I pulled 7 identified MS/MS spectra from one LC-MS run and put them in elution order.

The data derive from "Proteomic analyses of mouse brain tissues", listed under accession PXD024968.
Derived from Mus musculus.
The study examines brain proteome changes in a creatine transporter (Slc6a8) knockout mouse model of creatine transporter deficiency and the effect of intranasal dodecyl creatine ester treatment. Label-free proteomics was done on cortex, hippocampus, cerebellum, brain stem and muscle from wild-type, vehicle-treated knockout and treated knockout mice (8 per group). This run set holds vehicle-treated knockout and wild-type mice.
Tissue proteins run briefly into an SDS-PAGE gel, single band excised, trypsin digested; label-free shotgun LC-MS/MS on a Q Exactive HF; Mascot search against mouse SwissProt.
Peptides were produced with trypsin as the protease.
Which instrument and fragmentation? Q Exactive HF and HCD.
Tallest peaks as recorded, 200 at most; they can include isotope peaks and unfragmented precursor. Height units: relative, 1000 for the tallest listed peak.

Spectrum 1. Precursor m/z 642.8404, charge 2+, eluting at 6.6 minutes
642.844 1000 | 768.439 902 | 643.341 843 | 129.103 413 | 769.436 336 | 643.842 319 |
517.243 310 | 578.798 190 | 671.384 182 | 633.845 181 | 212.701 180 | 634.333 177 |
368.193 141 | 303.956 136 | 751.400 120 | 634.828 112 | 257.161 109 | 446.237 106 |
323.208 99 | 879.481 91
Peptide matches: {"KGAMEPPKGNQK": "90%"}
Annotated peaks:
y_1-H2O 129.10
b_3 257.16
internal PPK 323.21
y_4 446.24
b_5 517.24
y_11^2 578.80
p-H2O^2 633.85
p-NH3^2 634.33
p^2 642.84
p^2 13C 643.34
p^2 13C2 643.84
y_6 671.38
y_7-NH3 751.40
y_7 768.44
y_7 13C 769.44
y_8-H2O 879.48

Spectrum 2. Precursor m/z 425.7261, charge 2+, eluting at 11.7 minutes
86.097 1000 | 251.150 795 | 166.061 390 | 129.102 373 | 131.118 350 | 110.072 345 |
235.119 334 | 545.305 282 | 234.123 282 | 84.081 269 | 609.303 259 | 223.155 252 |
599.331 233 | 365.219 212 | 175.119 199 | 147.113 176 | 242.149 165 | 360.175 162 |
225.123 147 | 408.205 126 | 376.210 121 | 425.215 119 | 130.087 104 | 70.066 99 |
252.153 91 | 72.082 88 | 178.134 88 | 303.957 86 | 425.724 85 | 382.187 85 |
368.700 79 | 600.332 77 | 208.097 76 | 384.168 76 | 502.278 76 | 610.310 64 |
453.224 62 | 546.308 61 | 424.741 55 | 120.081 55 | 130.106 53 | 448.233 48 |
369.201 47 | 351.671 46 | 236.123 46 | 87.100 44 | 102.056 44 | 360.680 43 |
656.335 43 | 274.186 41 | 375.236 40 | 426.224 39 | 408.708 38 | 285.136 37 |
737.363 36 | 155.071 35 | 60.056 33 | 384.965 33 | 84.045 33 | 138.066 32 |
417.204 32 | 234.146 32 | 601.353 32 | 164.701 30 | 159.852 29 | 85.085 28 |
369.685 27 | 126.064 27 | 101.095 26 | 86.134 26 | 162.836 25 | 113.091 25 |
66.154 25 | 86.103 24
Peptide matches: {"LQSM[+15.9949]TVR": "99%"}
Annotated peaks:
imm. V 72.08
imm. Q-NH3 84.05
imm. L/I 86.10
imm. L/I 13C 87.10
y_1 175.12
b_2-NH3 225.12
b_2 242.15
y_2 274.19
y_6-H2O^2 360.18
y_6-H2O^2 13C 360.68
y_3 375.24
p^2 425.72
p^2 13C 426.22
y_5-CH4SO 545.31
y_5-CH4SO 13C 546.31
y_5 609.30
y_5 13C 610.31
y_6 737.36

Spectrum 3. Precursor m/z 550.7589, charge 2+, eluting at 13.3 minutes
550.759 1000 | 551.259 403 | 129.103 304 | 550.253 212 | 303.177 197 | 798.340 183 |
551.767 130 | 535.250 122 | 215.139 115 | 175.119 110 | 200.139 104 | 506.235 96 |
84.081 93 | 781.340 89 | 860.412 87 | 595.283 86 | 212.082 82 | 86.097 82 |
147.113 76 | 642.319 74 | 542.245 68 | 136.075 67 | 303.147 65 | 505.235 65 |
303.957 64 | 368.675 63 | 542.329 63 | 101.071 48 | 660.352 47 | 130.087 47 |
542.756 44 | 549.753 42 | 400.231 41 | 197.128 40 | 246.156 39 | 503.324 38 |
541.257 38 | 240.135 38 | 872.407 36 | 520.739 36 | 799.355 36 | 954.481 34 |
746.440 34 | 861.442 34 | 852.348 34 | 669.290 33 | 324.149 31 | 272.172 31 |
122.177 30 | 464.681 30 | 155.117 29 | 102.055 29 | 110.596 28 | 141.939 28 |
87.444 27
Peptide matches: {"YRADYEQR": "99%"}
Annotated peaks:
imm. Q 101.07
imm. E 102.06
imm. Y 136.08
y_1 175.12
b_2-NH3 303.15
y_2 303.18
b_4 506.24
p-NH3^2 542.25
p^2 550.76
p^2 13C 551.26
y_4 595.28
b_5 669.29
y_6 781.34
b_6 798.34

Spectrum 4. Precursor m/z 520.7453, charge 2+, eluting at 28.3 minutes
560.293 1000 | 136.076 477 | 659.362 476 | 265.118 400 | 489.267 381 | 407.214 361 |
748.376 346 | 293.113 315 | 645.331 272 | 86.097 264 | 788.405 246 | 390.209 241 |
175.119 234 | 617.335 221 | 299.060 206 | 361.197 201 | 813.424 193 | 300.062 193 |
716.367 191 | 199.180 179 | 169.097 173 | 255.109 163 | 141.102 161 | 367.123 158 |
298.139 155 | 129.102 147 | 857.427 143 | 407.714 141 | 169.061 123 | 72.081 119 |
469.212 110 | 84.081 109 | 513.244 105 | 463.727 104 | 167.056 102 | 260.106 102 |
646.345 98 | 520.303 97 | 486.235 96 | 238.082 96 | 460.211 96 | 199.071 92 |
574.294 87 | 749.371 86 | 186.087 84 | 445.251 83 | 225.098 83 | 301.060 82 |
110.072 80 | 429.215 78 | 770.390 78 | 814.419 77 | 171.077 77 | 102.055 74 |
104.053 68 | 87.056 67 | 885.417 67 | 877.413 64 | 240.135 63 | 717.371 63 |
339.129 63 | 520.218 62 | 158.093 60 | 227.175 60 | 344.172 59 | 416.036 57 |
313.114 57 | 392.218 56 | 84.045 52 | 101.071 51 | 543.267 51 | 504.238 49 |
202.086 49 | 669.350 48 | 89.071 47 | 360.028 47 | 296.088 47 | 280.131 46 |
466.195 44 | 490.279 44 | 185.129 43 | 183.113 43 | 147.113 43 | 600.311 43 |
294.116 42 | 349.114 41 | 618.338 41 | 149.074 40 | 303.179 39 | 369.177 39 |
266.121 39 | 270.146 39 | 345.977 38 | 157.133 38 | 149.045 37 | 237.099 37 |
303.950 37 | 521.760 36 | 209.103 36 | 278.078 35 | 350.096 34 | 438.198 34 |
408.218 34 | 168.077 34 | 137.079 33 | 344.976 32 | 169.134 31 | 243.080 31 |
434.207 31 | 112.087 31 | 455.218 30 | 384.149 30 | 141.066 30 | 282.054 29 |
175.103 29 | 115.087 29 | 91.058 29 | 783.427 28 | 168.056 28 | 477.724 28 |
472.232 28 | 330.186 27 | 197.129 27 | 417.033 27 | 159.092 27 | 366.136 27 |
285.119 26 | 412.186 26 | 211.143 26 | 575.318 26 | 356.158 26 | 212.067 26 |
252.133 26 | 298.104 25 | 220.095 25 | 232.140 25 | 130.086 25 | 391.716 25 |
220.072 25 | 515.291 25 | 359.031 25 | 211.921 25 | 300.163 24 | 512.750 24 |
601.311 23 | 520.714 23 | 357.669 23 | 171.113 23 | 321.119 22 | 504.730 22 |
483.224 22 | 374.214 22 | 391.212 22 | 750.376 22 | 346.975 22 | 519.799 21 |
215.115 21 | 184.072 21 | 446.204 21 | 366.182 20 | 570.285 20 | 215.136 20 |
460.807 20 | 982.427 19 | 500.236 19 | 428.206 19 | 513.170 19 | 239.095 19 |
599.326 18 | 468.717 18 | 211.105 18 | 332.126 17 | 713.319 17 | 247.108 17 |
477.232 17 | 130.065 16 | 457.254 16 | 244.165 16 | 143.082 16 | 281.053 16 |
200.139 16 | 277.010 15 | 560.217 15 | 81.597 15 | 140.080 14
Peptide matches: {"YEMQVSAGR": "99%"}
Annotated peaks:
imm. V 72.08
imm. E-H2O 84.05
imm. Q 101.07
imm. E 102.06
imm. M 104.05
imm. R-NH3 112.09
imm. Y 136.08
imm. Y 13C 137.08
y_1-NH3 158.09
y_1 175.12
y_2-NH3 215.12
y_2 232.14
a_2 265.12
a_2 13C 266.12
b_2 293.11
b_2 13C 294.12
y_6-H2O^2 300.16
y_3 303.18
y_7-NH3^2 366.18
y_4 390.21
y_4 13C 391.21
internal MQVS 446.20
y_6-H2O 599.33
y_6-NH3 600.31
y_6-NH3 13C 601.31
y_6 617.34
y_6 13C 618.34
y_7 748.38
y_8 877.41
Looks chimeric with: LLPAAEAQAR/2 at m/z 520.30, with b_2 227.18, y_3 374.21, y_4 445.25, y_5 574.29, y_6 645.33, y_7 716.37, y_8 813.42

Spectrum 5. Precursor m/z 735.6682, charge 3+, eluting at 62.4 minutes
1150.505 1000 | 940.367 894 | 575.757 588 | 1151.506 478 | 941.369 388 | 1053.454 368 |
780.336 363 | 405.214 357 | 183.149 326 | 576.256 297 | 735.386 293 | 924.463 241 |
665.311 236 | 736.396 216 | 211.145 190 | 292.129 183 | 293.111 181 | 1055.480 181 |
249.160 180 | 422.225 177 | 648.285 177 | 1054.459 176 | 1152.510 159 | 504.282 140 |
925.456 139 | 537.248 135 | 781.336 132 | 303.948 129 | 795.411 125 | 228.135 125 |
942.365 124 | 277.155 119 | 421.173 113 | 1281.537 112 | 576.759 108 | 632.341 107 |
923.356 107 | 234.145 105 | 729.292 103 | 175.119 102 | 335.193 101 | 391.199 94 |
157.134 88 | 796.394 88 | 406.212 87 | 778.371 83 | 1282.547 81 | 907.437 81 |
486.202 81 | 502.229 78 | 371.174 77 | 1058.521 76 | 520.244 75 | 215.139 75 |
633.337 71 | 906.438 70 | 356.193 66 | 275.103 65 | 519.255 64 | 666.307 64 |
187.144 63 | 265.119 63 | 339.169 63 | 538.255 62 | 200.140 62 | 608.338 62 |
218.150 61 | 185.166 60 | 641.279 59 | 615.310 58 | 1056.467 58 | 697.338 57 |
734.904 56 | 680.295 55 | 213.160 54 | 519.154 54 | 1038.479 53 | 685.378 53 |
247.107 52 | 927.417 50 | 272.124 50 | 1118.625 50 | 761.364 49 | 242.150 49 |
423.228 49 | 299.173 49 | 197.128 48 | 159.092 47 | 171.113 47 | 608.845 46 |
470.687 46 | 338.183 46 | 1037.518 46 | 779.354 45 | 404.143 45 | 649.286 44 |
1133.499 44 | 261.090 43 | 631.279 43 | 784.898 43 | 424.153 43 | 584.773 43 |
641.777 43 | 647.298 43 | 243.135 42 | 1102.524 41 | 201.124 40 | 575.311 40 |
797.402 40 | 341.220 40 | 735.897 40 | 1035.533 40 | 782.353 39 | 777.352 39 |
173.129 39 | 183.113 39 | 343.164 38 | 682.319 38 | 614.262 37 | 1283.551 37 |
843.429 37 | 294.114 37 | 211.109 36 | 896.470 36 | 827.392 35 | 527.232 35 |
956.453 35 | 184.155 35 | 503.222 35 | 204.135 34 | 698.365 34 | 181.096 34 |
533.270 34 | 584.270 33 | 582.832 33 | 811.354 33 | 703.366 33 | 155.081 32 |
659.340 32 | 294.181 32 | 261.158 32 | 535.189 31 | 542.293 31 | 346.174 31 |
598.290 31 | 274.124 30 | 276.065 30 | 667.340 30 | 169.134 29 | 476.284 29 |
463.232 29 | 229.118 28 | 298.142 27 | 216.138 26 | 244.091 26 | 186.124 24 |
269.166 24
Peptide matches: {"LYQVQYEMPLC[+57.0215]DQDSTSK": "99%"}
Annotated peaks:
internal PL-CO 183.15
internal QV-CO 200.14
internal PL 211.15
internal QV 228.14
y_2 234.15
internal DQ 244.09
a_2 249.16
internal EM 261.09
internal YE-CO 265.12
internal LC[+57.0215] 274.12
internal YE-H2O 275.10
internal C[+57.0215]D 276.07
b_2 277.16
internal YQ 292.13
internal YE 293.11
internal YE 13C 294.11
y_3 335.19
internal QVQ 356.19
internal PLC[+57.0215] 371.17
internal YQV 391.20
b_3 405.21
internal QYE 421.17
y_4 422.23
y_4 13C 423.23
internal YEM 424.15
y_8^2 470.69
a_4 476.28
internal PLC[+57.0215]D 486.20
b_4 504.28
internal C[+57.0215]DQD 519.15
internal YQVQ 519.26
internal VQYE 520.24
y_9^2 527.23
y_5 537.25
y_5 13C 538.26
y_10^2 575.76
y_10^2 13C 576.26
y_10^2 13C2 576.76
internal PLC[+57.0215]DQ 614.26
b_5-NH3 615.31
b_5 632.34
y_11^2 641.28
y_11^2 13C 641.78
y_6-H2O 647.30
y_6-NH3 648.29
y_6-NH3 13C 649.29
y_6 665.31
internal PLC[+57.0215]DQD 729.29
b_6-NH3 778.37
y_7 780.34
y_7 13C 781.34
b_6 795.41
b_7-H2O 906.44
y_8 940.37
y_8 13C 941.37
y_8 13C2 942.37
y_9 1053.45
y_9 13C 1054.46
b_8 1055.48
y_10 1150.51
y_10 13C 1151.51
y_10 13C2 1152.51
y_11 1281.54
y_11 13C 1282.55
y_11 13C2 1283.55

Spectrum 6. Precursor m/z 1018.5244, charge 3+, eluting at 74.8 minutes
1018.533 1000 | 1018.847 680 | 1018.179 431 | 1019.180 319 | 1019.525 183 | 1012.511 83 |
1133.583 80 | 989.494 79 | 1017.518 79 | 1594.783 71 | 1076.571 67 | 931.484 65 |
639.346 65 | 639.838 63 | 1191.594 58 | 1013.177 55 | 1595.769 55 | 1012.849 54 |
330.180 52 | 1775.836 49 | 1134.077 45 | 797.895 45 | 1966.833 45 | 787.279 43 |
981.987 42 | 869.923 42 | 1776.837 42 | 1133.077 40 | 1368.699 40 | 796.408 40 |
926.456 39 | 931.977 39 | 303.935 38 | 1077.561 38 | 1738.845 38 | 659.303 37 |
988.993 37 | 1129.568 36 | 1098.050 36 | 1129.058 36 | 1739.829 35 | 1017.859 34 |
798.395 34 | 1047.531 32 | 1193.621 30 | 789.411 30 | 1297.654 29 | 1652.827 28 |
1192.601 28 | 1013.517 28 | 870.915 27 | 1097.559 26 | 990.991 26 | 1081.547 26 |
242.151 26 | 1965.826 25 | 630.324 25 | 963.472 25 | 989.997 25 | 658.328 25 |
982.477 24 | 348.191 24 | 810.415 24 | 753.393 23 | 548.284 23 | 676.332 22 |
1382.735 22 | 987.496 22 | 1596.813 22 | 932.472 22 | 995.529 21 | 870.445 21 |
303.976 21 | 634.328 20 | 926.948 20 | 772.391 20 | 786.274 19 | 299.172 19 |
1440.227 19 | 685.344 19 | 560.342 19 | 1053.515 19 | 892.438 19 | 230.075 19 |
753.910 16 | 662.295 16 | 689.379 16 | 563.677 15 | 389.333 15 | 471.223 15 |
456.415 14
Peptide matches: {"ISFVDNIATLQLGSPEASQSGKYVC[+57.0215]QIK": "90%"}
Annotated peaks:
internal NIA 299.17
b_3-H2O 330.18
b_3 348.19
y_4 548.28
y_5-NH3 630.32
b_6-NH3 659.30
b_6 676.33
b_7-NH3 772.39
b_7 789.41
y_14^2 797.90
y_14^2 13C 798.40
y_6 810.42
y_16^2 869.92
y_17^2 926.46
y_18-NH3^2 981.99
y_8 995.53
p-H2O^3 1012.51
p-H2O^3 13C 1012.85
p-H2O^3 13C2 1013.18
p-H2O^3 13C3 1013.52
y_20^2 1097.56
y_21^2 1133.08
y_21^2 13C 1133.58
y_21^2 13C2 1134.08
y_11 1297.65
y_12 1368.70
y_14 1594.78
y_16 1738.85

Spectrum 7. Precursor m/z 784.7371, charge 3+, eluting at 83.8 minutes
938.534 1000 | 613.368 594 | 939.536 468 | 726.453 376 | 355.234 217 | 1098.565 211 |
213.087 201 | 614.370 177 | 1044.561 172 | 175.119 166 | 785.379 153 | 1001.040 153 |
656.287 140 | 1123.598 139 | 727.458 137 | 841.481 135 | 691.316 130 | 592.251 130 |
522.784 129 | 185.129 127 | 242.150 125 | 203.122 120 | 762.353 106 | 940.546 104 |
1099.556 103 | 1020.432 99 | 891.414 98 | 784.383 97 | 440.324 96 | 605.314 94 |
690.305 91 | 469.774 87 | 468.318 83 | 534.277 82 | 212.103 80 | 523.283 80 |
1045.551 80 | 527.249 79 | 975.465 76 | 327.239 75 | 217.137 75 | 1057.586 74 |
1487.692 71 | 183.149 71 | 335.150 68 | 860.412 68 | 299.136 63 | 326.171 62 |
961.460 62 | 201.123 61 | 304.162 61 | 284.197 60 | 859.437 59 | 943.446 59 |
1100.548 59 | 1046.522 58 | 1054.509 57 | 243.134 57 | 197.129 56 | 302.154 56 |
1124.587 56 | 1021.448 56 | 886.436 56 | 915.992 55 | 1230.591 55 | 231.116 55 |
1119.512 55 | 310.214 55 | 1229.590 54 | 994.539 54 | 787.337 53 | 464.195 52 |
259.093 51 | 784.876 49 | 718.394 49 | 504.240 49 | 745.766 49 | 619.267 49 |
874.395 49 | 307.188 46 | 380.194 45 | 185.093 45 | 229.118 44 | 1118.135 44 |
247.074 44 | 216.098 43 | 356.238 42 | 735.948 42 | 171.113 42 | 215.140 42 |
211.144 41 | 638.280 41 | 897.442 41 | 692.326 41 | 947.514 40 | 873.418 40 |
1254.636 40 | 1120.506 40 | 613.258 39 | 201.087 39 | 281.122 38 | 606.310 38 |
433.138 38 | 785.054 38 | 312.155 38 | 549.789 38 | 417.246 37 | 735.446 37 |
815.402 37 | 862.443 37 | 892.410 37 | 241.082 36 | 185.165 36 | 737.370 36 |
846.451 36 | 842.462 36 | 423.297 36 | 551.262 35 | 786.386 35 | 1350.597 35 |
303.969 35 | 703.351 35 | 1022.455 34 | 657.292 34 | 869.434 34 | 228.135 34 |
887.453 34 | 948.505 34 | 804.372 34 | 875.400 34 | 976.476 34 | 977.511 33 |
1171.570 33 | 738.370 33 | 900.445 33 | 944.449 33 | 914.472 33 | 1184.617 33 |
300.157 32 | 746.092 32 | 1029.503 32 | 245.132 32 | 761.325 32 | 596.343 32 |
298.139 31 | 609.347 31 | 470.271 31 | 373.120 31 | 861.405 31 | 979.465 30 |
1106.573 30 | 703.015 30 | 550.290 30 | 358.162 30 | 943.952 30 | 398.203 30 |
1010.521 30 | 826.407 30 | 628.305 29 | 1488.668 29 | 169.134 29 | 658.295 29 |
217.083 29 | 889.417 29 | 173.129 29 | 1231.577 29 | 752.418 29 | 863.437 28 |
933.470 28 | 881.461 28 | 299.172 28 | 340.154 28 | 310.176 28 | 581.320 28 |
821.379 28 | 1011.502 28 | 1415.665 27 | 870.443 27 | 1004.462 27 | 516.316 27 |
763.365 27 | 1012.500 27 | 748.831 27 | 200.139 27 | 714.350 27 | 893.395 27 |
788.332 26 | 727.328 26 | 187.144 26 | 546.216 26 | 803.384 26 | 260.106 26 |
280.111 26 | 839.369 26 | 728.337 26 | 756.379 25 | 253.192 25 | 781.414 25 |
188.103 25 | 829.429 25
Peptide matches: {"AILGLPNSVEEMC[+57.0215]PDIPVLER": "98%"}
Annotated peaks:
internal PV-CO 169.13
internal LG 171.11
y_1 175.12
internal LP-CO 183.15
internal PD-CO 185.09
b_2 185.13
internal PV 197.13
internal VE-CO 201.12
internal LP 211.14
internal PN 212.10
internal PD 213.09
internal LE-CO 215.14
internal VE 229.12
internal EE-H2O 241.08
internal LE 243.13
internal EE 259.09
internal ILG 284.20
internal PNS 299.14
y_2 304.16
y_5^2 307.19
internal IPV 310.21
internal PDI 326.17
a_4 327.24
b_4 355.23
b_4 13C 356.24
internal VEE 358.16
internal C[+57.0215]PD 373.12
internal PNSV 398.20
y_3 417.25
internal IPVL 423.30
a_5 440.32
b_5 468.32
y_8^2 469.77
y_8^2 13C 470.27
y_4 516.32
internal PNSVE 527.25
y_9^2 549.79
y_9^2 13C 550.29
y_5-NH3 596.34
y_5 613.37
y_5 13C 614.37
internal PNSVEE 656.29
internal PNSVEE 13C 657.29
internal PNSVEE 13C2 658.30
y_6 726.45
y_6 13C 727.46
y_7 841.48
y_8 938.53
y_8 13C 939.54
y_8 13C2 940.55
y_9 1098.57
b_11-NH3 1106.57
b_11 1123.60
b_12 1254.64
y_12 1487.69
Looks chimeric with: MDADLSQLQTEVEEAVQEC[+57.0215]R/3 at m/z 784.36, with b_2 247.07, y_2 335.15, b_4 433.14, y_3 464.20, y_4 592.25, y_5 691.32, y_6 762.35, b_8 874.40, y_9 1119.51